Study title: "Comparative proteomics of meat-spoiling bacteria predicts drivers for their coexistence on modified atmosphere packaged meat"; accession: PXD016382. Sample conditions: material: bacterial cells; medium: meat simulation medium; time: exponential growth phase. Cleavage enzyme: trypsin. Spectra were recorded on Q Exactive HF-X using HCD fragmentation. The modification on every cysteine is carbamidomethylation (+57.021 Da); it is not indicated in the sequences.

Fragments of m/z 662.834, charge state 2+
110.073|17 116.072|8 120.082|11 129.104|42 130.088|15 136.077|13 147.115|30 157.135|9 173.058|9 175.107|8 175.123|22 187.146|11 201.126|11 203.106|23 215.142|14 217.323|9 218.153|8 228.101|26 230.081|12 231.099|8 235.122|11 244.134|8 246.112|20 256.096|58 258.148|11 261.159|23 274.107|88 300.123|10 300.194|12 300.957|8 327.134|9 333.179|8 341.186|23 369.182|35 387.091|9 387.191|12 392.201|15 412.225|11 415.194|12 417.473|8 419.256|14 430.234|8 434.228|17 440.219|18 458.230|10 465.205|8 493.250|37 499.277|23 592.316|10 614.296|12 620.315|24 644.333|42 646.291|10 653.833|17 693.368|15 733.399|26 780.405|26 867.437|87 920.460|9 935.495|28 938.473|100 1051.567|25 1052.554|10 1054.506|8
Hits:
#1 DGTLASSTVTMNK: 99%
Mods: none
Elemental formula: C53H93N15O22S
Explained intensity: 59%
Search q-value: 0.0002
Source protein: N-acetylglucosamine-6-phosphate deacetylase (nagA, A0AAW9JMH8)
Location: 307-319
Species: Carnobacterium maltaromaticum
Peak identities:
110.073|17(?) 116.072|8(?) 120.082|11(?) 129.104|42(y1-H2O) 130.088|15(y1-NH3) 136.077|13(?) 147.115|30(y1) 157.135|9(?) 173.058|9(b2) 175.107|8(?) 175.123|22(?) 187.146|11(int(TL-CO)) 201.126|11(int(TV)) 203.106|23(?) 215.142|14(int(TL)) 217.323|9(?) 218.153|8(?) 228.101|26(?) 230.081|12(?) 231.099|8(?) 235.122|11(?) 244.134|8(y2-NH3) 246.112|20(a3) 256.096|58(b3-H2O) 258.148|11(?) 261.159|23(y2) 274.107|88(b3) 300.123|10(?) 300.194|12(?) 300.957|8(?) 327.134|9(?) 333.179|8(?) 341.186|23(?) 369.182|35(b4-H2O) 387.091|9(?) 387.191|12(b4) 392.201|15(y3) 412.225|11(?) 415.194|12(?) 417.473|8(?) 419.256|14(?) 430.234|8(a5) 434.228|17(?) 440.219|18(b5-H2O) 458.230|10(b5) 465.205|8(?) 493.250|37(y4) 499.277|23(?) 592.316|10(y5) 614.296|12(?) 620.315|24(?) 644.333|42(?) 646.291|10(?) 653.833|17(p-H2O²⁺) 693.368|15(y6) 733.399|26(?) 780.405|26(y7) 867.437|87(y8) 920.460|9(y9-H2O) 935.495|28(?) 938.473|100(y9) 1051.567|25(y10) 1052.554|10(?) 1054.506|8(?)